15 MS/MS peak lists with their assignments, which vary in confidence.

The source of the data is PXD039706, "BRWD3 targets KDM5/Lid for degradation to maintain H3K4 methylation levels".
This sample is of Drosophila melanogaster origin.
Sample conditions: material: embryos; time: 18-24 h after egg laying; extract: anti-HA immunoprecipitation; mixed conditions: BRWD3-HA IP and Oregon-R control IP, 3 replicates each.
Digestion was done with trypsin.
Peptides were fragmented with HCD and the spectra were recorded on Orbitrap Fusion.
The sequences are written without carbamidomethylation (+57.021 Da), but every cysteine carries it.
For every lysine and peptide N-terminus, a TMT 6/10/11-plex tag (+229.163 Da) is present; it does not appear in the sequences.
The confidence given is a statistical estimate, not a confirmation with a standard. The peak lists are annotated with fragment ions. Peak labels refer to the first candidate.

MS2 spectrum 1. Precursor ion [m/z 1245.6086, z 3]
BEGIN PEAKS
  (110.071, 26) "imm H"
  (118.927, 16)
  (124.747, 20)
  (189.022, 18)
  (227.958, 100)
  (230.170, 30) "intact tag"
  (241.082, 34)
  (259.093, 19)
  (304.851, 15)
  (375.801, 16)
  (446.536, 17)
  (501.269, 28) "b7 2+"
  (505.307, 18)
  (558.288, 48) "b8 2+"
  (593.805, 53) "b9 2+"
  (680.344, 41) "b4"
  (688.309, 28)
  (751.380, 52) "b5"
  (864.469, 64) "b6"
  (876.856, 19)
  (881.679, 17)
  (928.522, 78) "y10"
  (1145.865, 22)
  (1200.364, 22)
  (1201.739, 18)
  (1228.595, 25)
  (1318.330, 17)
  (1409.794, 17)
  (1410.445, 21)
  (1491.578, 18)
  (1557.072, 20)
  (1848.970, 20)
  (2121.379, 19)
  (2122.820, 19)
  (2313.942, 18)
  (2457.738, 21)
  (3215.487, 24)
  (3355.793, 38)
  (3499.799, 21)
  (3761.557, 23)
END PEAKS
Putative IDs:
- FTSDALHNAAGWSATFSADCPELQPGIGALASSR, 0.60

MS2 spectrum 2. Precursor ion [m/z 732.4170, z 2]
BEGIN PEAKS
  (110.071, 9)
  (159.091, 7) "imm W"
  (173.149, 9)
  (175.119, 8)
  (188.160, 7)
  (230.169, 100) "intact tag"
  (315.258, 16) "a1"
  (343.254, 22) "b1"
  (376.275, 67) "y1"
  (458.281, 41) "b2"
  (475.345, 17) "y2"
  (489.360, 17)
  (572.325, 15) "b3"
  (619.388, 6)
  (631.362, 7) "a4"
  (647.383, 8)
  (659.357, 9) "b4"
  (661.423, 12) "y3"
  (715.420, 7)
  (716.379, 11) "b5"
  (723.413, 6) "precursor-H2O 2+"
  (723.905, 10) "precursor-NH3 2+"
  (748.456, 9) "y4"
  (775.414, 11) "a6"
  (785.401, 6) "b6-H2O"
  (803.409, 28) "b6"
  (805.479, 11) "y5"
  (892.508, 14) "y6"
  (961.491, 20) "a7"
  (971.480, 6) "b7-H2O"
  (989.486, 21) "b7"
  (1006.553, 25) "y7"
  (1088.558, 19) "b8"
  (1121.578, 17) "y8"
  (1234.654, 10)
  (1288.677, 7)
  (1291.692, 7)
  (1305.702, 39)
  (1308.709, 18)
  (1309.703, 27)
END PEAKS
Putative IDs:
- LDNSGSWVK, 0.99
Chemical formula: C60[13C]8H108N14[15N]2O19 | Calculated monoisotopic mass: 1462.8186 Da | Precursor error: +0.6 ppm

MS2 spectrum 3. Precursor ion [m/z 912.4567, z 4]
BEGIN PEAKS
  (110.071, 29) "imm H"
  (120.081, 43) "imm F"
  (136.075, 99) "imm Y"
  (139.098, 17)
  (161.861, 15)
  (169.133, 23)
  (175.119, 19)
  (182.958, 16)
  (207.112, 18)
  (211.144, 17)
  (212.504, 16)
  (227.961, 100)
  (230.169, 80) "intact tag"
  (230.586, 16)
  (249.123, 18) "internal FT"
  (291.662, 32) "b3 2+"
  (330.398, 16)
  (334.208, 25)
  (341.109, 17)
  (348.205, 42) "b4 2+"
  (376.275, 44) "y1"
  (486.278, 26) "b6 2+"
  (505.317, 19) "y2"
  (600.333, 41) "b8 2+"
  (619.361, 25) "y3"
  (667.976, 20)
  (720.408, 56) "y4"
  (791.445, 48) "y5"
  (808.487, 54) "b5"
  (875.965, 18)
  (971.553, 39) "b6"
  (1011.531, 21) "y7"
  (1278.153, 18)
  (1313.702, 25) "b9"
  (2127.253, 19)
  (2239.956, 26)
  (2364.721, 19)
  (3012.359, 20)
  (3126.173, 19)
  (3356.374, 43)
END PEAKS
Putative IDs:
- THNLIYIDNPVGTGFSFTENDAGYATNEK, 0.90
Chemical formula: C157[13C]8H246N38[15N]2O53 | Calculated monoisotopic mass: 3645.7993 Da | Precursor error: -0.4 ppm

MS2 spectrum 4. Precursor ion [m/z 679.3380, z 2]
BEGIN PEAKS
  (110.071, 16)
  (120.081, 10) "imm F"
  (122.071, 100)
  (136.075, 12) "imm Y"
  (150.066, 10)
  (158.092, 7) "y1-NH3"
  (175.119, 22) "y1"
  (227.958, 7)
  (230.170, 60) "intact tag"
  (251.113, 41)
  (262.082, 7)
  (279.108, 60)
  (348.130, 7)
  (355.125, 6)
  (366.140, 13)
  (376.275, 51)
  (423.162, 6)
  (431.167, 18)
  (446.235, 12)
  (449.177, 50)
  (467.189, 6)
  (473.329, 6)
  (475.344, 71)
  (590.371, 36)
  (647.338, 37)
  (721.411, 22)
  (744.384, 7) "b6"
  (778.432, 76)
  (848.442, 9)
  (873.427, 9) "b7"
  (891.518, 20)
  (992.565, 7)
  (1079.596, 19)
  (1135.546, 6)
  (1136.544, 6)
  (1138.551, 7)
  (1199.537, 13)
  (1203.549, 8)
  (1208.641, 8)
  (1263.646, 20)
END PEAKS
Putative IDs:
- GNASANEFYR, 0.90
Chemical formula: C56[13C]4H89N16[15N]O19 | Calculated monoisotopic mass: 1356.6625 Da | Precursor error: -0.8 ppm

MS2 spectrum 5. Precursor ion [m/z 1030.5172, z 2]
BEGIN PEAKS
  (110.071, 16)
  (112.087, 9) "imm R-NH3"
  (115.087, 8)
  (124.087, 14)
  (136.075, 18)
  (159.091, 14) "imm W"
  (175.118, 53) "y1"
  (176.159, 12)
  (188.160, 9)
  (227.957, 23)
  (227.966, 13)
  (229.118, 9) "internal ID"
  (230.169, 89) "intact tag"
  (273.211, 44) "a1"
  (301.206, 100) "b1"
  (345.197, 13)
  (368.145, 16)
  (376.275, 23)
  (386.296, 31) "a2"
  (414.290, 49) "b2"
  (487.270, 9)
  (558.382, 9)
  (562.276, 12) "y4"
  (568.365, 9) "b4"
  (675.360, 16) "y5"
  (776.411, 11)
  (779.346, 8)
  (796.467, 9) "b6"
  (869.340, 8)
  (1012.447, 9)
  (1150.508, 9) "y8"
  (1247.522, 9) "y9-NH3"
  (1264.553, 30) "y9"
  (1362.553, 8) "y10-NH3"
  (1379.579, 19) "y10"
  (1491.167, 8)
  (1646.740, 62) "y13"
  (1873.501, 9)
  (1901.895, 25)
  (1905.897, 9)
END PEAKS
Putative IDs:
- ALPGIDNWCEINCLR, 0.99
Chemical formula: C86[13C]4H143N24[15N]O26S2 | Calculated monoisotopic mass: 2059.0182 Da | Precursor error: +0.8 ppm

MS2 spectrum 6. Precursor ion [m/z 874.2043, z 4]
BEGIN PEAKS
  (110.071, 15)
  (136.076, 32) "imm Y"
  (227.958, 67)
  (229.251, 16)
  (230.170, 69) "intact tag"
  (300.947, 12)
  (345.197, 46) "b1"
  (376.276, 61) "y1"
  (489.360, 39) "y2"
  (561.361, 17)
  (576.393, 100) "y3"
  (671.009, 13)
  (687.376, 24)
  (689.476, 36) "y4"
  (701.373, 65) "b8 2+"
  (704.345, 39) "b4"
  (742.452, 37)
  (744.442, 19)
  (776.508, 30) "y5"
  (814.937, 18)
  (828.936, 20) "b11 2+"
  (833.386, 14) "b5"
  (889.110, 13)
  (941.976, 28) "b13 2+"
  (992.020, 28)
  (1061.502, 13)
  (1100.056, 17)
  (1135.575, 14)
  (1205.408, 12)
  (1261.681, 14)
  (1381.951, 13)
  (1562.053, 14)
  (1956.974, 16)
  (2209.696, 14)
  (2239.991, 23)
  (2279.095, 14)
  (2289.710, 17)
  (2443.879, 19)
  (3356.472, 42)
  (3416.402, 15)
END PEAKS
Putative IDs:
- DPFDEPNKPGTPEVTDYDNQSISLK, 0.90
Chemical formula: C146[13C]12H244N33[15N]3O52 | Calculated monoisotopic mass: 3492.7869 Da | Precursor error: +0.3 ppm

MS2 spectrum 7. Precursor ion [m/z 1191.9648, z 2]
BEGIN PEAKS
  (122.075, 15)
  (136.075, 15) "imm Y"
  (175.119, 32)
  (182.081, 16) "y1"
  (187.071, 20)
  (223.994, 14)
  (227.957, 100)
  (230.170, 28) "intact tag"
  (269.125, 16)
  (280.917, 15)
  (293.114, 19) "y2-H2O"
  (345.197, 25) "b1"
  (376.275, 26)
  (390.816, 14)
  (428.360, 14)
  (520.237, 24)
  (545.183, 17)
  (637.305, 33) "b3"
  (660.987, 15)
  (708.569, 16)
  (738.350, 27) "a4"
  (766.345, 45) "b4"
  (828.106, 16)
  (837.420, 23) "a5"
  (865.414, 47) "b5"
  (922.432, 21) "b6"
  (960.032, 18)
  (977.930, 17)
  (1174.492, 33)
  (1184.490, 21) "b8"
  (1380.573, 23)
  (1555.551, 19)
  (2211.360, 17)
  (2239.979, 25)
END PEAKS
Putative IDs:
- DYEEVGM(+15.99)DSGDGEGEGAEEY, 0.90
Chemical formula: C94[13C]4H140N21[15N]O45S | Calculated monoisotopic mass: 2381.9168 Da | Precursor error: -0.7 ppm

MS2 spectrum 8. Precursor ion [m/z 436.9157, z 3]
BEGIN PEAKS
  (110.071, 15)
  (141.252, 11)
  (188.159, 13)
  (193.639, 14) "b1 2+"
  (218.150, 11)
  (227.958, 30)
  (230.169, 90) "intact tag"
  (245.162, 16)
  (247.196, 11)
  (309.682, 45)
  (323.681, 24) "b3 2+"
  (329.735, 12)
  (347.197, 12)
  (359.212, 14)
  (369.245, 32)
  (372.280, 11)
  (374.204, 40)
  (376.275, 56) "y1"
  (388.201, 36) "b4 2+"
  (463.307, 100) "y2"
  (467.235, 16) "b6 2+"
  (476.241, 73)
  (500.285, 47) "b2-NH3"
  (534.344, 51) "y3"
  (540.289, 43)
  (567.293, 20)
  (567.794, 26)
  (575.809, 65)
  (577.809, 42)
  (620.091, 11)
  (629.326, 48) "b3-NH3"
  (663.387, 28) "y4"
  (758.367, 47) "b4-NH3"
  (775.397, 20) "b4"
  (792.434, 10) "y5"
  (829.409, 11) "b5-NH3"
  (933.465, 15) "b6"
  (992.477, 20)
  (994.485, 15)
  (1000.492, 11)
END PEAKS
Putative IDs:
- RMEEASK, 0.99
Chemical formula: C49[13C]8H99N13[15N]2O17S | Calculated monoisotopic mass: 1307.7273 Da | Precursor error: -1.6 ppm

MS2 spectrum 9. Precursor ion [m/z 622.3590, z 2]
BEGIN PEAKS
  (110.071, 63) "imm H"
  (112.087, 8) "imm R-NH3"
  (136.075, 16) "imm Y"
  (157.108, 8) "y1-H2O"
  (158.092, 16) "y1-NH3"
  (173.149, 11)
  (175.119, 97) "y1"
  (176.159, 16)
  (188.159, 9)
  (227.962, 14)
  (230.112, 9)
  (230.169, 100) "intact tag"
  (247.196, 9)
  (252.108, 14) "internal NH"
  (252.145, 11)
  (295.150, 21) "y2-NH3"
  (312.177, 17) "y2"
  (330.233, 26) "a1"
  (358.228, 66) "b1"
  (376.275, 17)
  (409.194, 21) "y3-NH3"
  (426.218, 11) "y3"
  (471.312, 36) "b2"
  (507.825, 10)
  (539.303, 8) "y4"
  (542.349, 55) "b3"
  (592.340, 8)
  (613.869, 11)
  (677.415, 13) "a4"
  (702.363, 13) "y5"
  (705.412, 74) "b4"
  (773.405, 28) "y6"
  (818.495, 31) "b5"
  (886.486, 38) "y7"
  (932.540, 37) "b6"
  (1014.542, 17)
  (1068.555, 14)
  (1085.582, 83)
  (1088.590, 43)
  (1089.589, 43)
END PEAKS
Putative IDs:
- QLAYINHR, 0.99
Chemical formula: C53[13C]4H91N16[15N]O14 | Calculated monoisotopic mass: 1242.7036 Da | Precursor error: -0.1 ppm

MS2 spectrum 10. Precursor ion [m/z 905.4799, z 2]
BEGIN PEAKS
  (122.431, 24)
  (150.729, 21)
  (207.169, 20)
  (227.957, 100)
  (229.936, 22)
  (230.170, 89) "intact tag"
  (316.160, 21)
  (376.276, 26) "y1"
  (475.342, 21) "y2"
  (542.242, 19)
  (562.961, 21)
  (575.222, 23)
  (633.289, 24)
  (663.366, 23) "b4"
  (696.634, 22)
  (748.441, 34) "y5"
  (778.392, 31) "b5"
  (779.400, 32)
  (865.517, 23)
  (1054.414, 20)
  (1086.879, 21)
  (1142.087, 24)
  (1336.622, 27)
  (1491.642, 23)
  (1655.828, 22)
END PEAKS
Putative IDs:
- YGVNDFHTGDVK, 0.90
Chemical formula: C76[13C]8H126N18[15N]2O24 | Calculated monoisotopic mass: 1808.9463 Da | Precursor error: -0.6 ppm

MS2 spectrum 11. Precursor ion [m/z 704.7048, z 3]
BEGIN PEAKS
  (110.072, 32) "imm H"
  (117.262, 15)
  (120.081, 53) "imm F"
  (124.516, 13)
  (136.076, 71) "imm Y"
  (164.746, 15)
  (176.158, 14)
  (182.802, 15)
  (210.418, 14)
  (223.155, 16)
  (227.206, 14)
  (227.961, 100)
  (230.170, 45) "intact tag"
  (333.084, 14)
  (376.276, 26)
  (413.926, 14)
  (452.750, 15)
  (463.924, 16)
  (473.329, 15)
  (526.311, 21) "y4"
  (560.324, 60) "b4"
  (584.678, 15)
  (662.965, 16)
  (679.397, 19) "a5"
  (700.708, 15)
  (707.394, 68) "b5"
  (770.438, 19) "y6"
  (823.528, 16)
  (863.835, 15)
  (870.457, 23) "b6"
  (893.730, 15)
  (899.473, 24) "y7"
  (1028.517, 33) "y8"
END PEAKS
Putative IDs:
- TATGFYTIEEMIHITR, 0.90
Chemical formula: C92[13C]4H151N22[15N]O28S | Calculated monoisotopic mass: 2111.0924 Da | Precursor error: +0.1 ppm

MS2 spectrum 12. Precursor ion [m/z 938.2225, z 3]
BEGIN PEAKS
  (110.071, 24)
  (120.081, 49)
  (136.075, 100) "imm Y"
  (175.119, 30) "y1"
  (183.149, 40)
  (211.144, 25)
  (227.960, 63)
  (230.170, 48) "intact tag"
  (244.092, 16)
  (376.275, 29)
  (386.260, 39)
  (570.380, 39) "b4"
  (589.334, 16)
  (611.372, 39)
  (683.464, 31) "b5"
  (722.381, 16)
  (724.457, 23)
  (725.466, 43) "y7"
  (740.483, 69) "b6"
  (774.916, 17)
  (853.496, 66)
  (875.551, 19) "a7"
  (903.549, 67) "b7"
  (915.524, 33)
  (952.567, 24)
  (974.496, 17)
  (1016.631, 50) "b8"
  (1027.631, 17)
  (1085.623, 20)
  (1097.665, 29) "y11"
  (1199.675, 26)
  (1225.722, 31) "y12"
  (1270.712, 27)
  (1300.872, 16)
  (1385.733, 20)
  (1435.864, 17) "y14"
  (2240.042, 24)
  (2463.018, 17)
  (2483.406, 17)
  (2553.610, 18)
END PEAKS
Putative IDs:
- AIGVLGYIYPTPIQASTIPVALLGR, 0.90
Chemical formula: C130[13C]4H219N30[15N]O34 | Calculated monoisotopic mass: 2811.6465 Da | Precursor error: -0.3 ppm

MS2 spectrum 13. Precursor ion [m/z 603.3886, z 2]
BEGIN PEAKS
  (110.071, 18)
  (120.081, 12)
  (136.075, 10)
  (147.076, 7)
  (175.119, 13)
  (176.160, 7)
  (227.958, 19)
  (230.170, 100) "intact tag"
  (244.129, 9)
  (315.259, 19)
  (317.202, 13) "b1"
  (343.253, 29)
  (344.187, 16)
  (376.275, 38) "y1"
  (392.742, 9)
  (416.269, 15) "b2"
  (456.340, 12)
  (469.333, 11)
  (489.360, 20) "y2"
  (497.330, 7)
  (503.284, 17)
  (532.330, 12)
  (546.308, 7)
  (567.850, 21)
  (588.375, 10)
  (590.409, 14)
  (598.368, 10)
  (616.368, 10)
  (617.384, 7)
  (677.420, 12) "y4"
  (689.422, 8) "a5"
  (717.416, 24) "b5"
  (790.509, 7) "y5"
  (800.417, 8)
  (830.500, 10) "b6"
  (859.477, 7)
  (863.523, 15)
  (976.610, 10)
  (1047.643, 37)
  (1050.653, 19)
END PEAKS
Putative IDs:
- SVIGMLK, 0.98
Chemical formula: C49[13C]8H102N10[15N]2O13S | Calculated monoisotopic mass: 1204.7619 Da | Precursor error: +0.6 ppm

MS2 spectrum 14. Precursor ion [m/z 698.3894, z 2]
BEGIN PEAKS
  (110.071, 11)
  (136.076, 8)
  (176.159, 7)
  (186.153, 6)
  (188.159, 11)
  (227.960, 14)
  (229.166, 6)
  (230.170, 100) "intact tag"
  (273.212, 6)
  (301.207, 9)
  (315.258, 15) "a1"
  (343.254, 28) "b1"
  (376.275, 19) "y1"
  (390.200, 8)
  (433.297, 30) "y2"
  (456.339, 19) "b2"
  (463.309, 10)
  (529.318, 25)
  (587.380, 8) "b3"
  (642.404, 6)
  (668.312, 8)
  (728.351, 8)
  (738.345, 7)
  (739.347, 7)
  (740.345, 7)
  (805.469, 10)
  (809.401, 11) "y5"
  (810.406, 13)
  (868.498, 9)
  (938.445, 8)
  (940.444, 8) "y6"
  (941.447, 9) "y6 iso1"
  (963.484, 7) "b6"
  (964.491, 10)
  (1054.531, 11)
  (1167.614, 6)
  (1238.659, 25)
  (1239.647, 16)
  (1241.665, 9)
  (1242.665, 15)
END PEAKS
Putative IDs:
- LLMTCDGK, 0.99
Chemical formula: C54[13C]8H108N12[15N]2O17S2 | Calculated monoisotopic mass: 1394.7667 Da | Precursor error: -1.8 ppm

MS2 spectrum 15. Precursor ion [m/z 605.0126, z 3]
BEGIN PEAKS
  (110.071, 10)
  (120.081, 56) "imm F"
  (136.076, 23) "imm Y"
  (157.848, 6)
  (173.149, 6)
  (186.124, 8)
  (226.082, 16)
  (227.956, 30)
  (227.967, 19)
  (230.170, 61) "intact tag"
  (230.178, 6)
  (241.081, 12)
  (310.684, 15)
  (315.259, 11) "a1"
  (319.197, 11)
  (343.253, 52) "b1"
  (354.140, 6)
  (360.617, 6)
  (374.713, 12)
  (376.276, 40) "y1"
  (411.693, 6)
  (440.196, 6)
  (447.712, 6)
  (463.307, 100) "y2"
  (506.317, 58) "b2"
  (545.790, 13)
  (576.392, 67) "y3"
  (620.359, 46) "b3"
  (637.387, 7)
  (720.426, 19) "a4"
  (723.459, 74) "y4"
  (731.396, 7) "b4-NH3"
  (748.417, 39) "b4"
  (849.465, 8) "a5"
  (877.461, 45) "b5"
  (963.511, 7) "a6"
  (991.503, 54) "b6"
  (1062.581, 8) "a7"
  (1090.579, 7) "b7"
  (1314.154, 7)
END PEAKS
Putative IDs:
- LYNQENVFLSK, 0.99
Chemical formula: C78[13C]8H135N17[15N]2O23 | Calculated monoisotopic mass: 1812.0187 Da | Precursor error: -1.5 ppm